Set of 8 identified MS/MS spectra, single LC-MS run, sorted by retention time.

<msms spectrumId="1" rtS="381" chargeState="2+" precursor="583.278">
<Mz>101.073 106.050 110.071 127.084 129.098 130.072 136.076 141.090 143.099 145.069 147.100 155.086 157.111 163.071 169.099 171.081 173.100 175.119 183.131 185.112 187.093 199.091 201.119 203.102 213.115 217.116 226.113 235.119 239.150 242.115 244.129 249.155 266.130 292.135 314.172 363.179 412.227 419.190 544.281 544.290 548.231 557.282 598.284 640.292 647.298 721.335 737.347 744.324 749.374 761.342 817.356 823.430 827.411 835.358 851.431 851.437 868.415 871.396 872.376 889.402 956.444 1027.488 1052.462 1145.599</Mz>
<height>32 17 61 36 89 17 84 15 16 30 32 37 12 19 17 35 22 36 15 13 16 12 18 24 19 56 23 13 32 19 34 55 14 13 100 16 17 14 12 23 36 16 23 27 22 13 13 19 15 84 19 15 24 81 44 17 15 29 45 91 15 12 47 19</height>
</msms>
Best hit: IYQNVEEDR - 99%
Modifications: none | Monoisotopic mass: 1164.5411 Da | Share of listed intensity explained: 26% | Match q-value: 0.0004
Marked peaks:
m/z 175.119: y1
m/z 419.190: y3
m/z 548.231: y4
m/z 647.298: y5
m/z 761.342: y6
m/z 889.402: y7
m/z 1052.462: y8
m/z 871.396: y7-H2O
m/z 872.376: y7-NH3
m/z 136.076: Y immonium

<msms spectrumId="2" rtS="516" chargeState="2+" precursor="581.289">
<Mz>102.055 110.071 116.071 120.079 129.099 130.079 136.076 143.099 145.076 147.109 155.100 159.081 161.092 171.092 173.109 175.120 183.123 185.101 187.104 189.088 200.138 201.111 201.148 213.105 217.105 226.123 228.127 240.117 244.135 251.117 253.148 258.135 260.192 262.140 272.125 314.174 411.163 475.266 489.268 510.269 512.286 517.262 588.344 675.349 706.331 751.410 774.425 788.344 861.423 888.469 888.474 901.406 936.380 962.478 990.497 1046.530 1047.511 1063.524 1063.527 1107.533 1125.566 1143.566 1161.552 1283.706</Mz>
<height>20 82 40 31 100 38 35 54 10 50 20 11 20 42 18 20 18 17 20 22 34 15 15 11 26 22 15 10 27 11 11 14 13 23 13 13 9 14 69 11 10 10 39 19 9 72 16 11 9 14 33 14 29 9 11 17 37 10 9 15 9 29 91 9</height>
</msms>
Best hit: DGTHYLSNVR - 90%
Modifications: none | Monoisotopic mass: 1160.5574 Da | Share of listed intensity explained: 19% | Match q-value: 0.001
Marked peaks:
m/z 175.120: y1
m/z 475.266: y4
m/z 588.344: y5
m/z 751.410: y6
m/z 888.469: y7
m/z 1046.530: y9
m/z 411.163: b4
m/z 110.071: H immonium
m/z 136.076: Y immonium

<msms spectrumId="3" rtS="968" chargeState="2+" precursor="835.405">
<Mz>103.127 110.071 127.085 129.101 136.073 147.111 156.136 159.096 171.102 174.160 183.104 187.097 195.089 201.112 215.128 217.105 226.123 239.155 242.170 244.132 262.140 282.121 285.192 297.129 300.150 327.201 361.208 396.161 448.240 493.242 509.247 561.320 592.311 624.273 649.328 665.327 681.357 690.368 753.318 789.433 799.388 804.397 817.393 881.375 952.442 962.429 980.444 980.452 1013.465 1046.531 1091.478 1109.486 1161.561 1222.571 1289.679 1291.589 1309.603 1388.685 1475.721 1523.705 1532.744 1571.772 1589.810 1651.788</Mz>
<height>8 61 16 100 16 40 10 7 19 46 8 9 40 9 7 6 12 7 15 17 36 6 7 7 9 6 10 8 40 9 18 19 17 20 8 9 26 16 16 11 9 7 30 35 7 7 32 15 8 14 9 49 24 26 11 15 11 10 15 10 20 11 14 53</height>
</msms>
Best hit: HGSNIDEQVEISVDK - 99%
Modifications: none | Monoisotopic mass: 1668.7955 Da | Share of listed intensity explained: 62% | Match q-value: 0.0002
Marked peaks:
m/z 147.111: y1
m/z 262.140: y2
m/z 361.208: y3
m/z 448.240: y4
m/z 561.320: y5
m/z 690.368: y6
m/z 789.433: y7
m/z 1046.531: y9
m/z 1161.561: y10
m/z 1388.685: y12
m/z 1475.721: y13
m/z 1532.744: y14
m/z 195.089: b2
m/z 282.121: b3
m/z 396.161: b4
m/z 509.247: b5
m/z 624.273: b6
m/z 753.318: b7
m/z 881.375: b8
m/z 980.444: b9
m/z 1109.486: b10
m/z 1222.571: b11
m/z 1309.603: b12
m/z 1523.705: b14
m/z 129.101: y1-H2O
m/z 244.132: y2-H2O
m/z 962.429: b9-H2O
m/z 1091.478: b10-H2O
m/z 1291.589: b12-H2O
m/z 952.442: a9
m/z 110.071: H immonium

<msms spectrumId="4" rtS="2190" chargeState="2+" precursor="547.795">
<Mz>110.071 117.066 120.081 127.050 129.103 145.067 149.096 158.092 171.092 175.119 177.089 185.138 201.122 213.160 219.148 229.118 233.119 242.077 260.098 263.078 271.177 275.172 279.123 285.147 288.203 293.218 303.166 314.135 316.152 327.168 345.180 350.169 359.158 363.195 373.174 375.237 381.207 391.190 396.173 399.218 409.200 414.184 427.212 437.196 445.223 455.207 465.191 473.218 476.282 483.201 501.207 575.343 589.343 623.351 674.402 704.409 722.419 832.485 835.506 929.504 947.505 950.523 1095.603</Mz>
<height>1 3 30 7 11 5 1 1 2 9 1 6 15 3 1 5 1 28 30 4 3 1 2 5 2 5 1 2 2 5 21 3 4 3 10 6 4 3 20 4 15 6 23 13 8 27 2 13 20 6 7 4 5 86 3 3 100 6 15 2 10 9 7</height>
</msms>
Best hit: GSDIVFTSIR - 99%
Modifications: none | Monoisotopic mass: 1093.5768 Da | Share of listed intensity explained: 54% | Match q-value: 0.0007
Marked peaks:
m/z 175.119: y1
m/z 288.203: y2
m/z 375.237: y3
m/z 476.282: y4
m/z 623.351: y5
m/z 722.419: y6
m/z 835.506: y7
m/z 950.523: y8
m/z 373.174: b4
m/z 158.092: y1-NH3
m/z 271.177: y2-NH3
m/z 704.409: y6-H2O
m/z 127.050: b2-H2O
m/z 242.077: b3-H2O
m/z 117.066: a2
m/z 201.122: internal SI
m/z 213.160: internal IV
m/z 229.118: internal DI
m/z 316.152: internal SDI
m/z 120.081: F immonium

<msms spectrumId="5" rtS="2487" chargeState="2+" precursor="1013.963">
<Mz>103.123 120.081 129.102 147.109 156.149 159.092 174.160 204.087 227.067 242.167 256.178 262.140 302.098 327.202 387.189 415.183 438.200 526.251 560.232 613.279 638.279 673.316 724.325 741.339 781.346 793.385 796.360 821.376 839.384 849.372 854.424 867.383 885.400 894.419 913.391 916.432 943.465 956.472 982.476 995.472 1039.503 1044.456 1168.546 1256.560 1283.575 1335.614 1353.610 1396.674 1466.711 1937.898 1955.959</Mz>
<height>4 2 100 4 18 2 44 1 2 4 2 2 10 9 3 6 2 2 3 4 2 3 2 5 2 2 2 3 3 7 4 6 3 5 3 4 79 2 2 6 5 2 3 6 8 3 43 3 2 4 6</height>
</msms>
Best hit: [Acetyl]-SDGITDIDEGQIQSTYDK - 90%
Modifications: acetylation on the N-terminus | Monoisotopic mass: 2025.9015 Da | Share of listed intensity explained: 35% | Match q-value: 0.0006
Marked peaks:
m/z 262.140: y2
m/z 526.251: y4
m/z 613.279: y5
m/z 741.339: y6
m/z 854.424: y7
m/z 982.476: y8
m/z 1039.503: y9
m/z 1168.546: y10
m/z 1283.575: y11
m/z 302.098: b3
m/z 415.183: b4
m/z 129.102: y1-H2O
m/z 227.067: b2-H2O
m/z 387.189: a4

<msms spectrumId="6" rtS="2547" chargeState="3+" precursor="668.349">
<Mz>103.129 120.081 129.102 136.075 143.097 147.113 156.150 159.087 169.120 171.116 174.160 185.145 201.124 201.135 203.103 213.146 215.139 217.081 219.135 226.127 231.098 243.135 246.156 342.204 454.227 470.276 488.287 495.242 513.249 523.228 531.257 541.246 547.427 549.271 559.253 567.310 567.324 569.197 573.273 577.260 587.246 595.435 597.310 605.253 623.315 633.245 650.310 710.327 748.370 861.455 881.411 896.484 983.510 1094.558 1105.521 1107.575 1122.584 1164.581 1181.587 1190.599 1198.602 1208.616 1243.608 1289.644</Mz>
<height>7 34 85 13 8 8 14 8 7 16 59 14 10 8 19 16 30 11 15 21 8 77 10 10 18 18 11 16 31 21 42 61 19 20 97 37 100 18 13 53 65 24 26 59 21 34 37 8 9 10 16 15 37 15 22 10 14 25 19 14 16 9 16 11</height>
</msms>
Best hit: IEVPIENPQSDLTPPTPR - 90%
Modifications: none | Monoisotopic mass: 2002.0371 Da | Share of listed intensity explained: 22% | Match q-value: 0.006
Marked peaks:
m/z 470.276: y4
m/z 567.324: y5
m/z 896.484: y8
m/z 983.510: y9
m/z 1208.616: y11
m/z 243.135: b2
m/z 342.204: b3
m/z 1107.575: b10
m/z 1094.558: y10-NH3
m/z 1190.599: y11-H2O
m/z 215.139: a2
m/z 454.227: internal PIEN

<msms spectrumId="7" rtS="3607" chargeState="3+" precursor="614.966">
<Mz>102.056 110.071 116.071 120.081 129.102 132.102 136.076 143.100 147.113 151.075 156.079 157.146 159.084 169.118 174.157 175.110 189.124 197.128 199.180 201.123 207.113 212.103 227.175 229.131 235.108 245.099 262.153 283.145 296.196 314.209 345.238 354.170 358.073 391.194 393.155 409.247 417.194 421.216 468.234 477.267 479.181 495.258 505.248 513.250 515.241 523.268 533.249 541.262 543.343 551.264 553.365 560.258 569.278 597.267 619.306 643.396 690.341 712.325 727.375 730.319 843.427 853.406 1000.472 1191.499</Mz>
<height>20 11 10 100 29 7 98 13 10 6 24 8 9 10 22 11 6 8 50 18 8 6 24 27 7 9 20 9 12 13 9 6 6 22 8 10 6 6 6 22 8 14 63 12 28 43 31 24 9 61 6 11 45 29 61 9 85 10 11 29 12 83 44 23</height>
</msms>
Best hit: LISGDEDLFYALDESR - 99%
Modifications: none | Monoisotopic mass: 1841.8683 Da | Share of listed intensity explained: 49% | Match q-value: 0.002
Marked peaks:
m/z 262.153: y2
m/z 391.194: y3
m/z 619.306: y5
m/z 690.341: y6
m/z 853.406: y7
m/z 1000.472: y8
m/z 227.175: b2
m/z 314.209: b3
m/z 730.319: b7
m/z 245.099: y4-NH3²⁺
m/z 296.196: b3-H2O
m/z 199.180: a2
m/z 201.123: internal IS
m/z 207.113: internal YA-CO
m/z 235.108: internal YA
m/z 495.258: internal LFYA
m/z 102.056: E immonium
m/z 120.081: F immonium
m/z 136.076: Y immonium

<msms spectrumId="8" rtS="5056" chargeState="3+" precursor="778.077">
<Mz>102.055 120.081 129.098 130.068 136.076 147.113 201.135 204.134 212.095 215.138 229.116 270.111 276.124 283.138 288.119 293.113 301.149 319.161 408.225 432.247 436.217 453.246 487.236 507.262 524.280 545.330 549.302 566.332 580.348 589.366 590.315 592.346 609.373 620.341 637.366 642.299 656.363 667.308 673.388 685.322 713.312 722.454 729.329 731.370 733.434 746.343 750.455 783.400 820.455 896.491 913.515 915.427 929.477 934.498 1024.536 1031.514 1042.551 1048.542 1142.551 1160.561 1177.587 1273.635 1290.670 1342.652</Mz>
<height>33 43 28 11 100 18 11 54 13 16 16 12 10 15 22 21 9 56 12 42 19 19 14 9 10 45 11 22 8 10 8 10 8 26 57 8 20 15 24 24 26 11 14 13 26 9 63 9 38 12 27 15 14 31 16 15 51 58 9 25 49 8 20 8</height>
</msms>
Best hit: LGPNALALYEIENNFQLLDGK - 99%
Modifications: none | Monoisotopic mass: 2331.2111 Da | Share of listed intensity explained: 72% | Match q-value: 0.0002
Marked peaks:
m/z 147.113: y1
m/z 204.134: y2
m/z 319.161: y3
m/z 432.247: y4
m/z 545.330: y5
m/z 673.388: y6
m/z 820.455: y7
m/z 934.498: y8
m/z 1048.542: y9
m/z 1177.587: y10
m/z 1290.670: y11
m/z 453.246: b5
m/z 566.332: b6
m/z 637.366: b7
m/z 750.455: b8
m/z 913.515: b9
m/z 1042.551: b10
m/z 301.149: y3-H2O
m/z 656.363: y6-NH3
m/z 1031.514: y9-NH3
m/z 1160.561: y10-NH3
m/z 1273.635: y11-NH3
m/z 436.217: b5-NH3
m/z 549.302: b6-NH3
m/z 620.341: b7-NH3
m/z 896.491: b9-NH3
m/z 609.373: a7
m/z 722.454: a8
m/z 283.138: internal PNA
m/z 293.113: internal YE
m/z 580.348: internal PNALAL
m/z 102.055: E immonium
m/z 120.081: F immonium
m/z 136.076: Y immonium

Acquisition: The sample was digested using trypsin.